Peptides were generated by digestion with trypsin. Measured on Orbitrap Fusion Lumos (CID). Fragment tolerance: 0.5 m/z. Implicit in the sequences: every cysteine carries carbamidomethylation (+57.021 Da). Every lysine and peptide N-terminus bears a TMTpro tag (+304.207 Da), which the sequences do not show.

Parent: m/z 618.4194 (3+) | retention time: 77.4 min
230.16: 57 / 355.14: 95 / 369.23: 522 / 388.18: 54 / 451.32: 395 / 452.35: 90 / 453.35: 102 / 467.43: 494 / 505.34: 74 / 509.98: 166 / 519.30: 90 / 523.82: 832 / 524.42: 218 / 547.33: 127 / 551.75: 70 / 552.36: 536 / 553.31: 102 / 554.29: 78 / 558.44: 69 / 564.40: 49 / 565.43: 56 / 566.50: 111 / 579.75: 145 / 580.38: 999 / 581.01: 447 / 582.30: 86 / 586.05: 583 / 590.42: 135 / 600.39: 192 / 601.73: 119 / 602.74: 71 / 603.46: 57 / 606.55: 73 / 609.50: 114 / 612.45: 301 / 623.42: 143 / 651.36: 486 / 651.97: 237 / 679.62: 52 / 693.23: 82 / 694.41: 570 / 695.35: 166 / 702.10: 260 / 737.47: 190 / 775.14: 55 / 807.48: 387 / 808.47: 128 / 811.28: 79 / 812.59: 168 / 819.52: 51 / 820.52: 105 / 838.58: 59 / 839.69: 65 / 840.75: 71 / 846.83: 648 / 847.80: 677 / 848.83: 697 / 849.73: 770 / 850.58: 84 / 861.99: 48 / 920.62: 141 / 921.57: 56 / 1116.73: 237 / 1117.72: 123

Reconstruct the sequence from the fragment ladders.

A precursor at m/z 618.4194 with charge 3+ means a neutral mass of 1852.236 Da.

From a start of water plus a proton (19.018), the y ions read from the C-terminal end:
y1 451.32: +432.30 = K(+304.21)
y2 552.36: +101.04 = T
y3 623.42: +71.06 = A
y4 694.41: +70.99 = A
y5 807.48: +113.07 = L/I
y6 920.62: +113.14 = L/I
y8 1116.73: +196.11 = perhaps P + V (order unknown)
Taking the last y ion from MH+ leaves 736.51 = K(+304.21) with the terminal +304.21

These singly charged ions give only part of the sequence: K[gap 196.11]LLAATK. I and L are not distinguished.

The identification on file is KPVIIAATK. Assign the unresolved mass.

196.11 = PV (calculated 196.121)
The whole peptide comes to 1852.233 Da, against 1852.236 measured.

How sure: 0.99
Peak identities: b5(2+) = 580.38, b4(2+) = 523.82, y4 = 694.41, y2 = 552.36, b1(2+) = 369.23, b3(2+) = 467.43, b7(2+) = 651.36, y1 = 451.32, y5 = 807.48, parent-H2O(3+) = 612.45, b8(2+) = 702.10, y8 = 1116.73, b1 = 737.47, y4 isotope = 695.35, y3 = 623.42, y6 = 920.62, y5 isotope = 808.47, y8 isotope = 1117.72, y2 isotope = 553.31, y1 isotope = 452.35, y6 isotope = 921.57